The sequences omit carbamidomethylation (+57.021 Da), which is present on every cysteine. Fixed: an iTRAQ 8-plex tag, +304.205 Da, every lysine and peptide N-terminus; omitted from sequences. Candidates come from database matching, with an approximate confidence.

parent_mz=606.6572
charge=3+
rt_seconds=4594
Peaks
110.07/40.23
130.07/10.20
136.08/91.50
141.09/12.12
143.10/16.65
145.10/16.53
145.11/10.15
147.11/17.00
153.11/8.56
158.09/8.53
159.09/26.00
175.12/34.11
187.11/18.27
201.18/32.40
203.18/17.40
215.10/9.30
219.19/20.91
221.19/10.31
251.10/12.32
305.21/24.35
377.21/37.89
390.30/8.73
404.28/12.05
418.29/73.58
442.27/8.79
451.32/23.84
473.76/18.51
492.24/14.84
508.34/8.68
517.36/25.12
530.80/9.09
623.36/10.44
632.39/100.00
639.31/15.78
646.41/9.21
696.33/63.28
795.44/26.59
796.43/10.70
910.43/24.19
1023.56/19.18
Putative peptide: LVDYLDVGFDTTR
Conf.: 0.99
Mods: only the fixed ones | Chemical formula: C75[13C]7H128N19[15N]O26 | Calculated monoisotopic mass: 1816.9514 Da | Mass error: -0.9 ppm | Matched intensity: 57% | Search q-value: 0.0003 | Protein match: Collagen alpha-3(VI) chain (COL6A3, P12111) | Protein positions: 1258-1270 | Organism: Homo sapiens | Residues the ladder does not order: Y4-L5
Interpreted peaks:
632.39,b3
136.08,immonium Y
418.29,b1
696.33,y6
377.21,y3
175.12,y1
517.36,b2
910.43,y8
1023.56,b6
187.11,VD-CO internal
639.31,y5
492.24,y4
215.10,VD internal
390.30,a1
158.09,y1-NH3

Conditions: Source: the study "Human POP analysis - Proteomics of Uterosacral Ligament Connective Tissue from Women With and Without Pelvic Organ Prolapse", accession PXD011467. The origin of the sample is Homo sapiens. The sample: material: uterosacral ligament connective tissue. Enzyme: trypsin. MS used: Q Exactive.